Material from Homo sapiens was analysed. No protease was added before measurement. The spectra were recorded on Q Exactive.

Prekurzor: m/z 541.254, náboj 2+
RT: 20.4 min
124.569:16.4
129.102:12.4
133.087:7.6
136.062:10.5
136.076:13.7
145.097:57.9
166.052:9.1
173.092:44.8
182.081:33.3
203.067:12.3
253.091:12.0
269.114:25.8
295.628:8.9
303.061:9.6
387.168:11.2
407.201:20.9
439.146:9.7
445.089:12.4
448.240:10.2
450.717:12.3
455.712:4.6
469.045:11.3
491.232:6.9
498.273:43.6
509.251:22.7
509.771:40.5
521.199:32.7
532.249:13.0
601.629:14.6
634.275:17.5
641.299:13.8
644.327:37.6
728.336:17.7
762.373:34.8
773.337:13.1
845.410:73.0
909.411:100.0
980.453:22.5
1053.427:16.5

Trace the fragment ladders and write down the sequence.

The neutral mass of the precursor (m/z 541.254, 2+) is 1080.493 Da.

y ions, from the C-terminus, starting at water plus a proton (19.018):
y1 182.081: +163.063 = Y
y2 269.114: +87.033 = S
y4 521.199: +252.085 = a gap that may be D + H (this step gives no order)
y5 634.275: +113.076 = L/I
y6 762.373: +128.098 = K
y7 909.411: +147.038 = M(+15.99)
y8 980.453: +71.042 = A
From the last y ion to the whole peptide (MH+): 101.05 = T

What the steps support is TAM(ox)KL{252.085}SY; they leave the rest open. L stands for leucine or isoleucine, which have the same mass.

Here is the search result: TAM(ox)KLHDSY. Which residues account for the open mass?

HD weighs 252.086, for the gap of 252.085.
Calculated mass 1080.491 Da; observed 1080.493 Da.

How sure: 95%
Marked peaks: 909.411 is y7, 845.410 is y7-64, 145.097 is a2, 173.092 is b2, 762.373 is y6, 182.081 is y1, 521.199 is y4, 269.114 is y2, 509.251 is precursor-64^2, 980.453 is y8, 407.201 is b7^2, 634.275 is y5, 136.076 is imm(Y), 532.249 is precursor-18^2, 203.067 is internal DS, 450.717 is b8^2